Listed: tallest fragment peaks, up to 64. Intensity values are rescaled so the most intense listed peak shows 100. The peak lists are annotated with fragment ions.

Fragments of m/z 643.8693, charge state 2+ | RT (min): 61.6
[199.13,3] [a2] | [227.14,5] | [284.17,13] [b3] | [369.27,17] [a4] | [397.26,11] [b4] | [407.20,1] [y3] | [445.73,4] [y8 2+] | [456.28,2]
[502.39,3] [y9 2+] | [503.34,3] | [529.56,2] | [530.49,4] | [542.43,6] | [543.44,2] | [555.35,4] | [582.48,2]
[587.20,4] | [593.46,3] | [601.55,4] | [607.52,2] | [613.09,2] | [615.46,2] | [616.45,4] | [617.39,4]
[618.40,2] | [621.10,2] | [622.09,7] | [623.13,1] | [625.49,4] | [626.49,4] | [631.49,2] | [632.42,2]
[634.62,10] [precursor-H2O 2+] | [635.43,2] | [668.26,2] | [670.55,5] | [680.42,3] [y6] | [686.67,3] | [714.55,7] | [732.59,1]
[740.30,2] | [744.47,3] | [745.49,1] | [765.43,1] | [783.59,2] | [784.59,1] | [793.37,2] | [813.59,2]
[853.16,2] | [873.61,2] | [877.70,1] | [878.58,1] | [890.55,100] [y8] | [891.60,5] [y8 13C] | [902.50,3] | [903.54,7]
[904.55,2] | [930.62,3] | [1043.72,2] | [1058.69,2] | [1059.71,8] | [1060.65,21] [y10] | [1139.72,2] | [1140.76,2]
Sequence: ILGLPISGEYPK - 99%
Molecular formula: C61H99N13O17 | Monoisotopic mass: 1285.7282 Da | Mass error: -3.2 ppm | Cleavages seen: 5 of 11 | Source protein: 6-phosphogluconolactonase (SAMN02745229_00043, A0A1M5PNB8) | Protein's organism: Butyrivibrio fibrisolvens

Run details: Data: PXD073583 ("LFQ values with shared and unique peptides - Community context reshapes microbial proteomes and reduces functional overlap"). Sample conditions: medium: YCFA medium. Digestion: trypsin. Precursors were fragmented using CID. The fragment scans are low resolution (about ±0.5 m/z).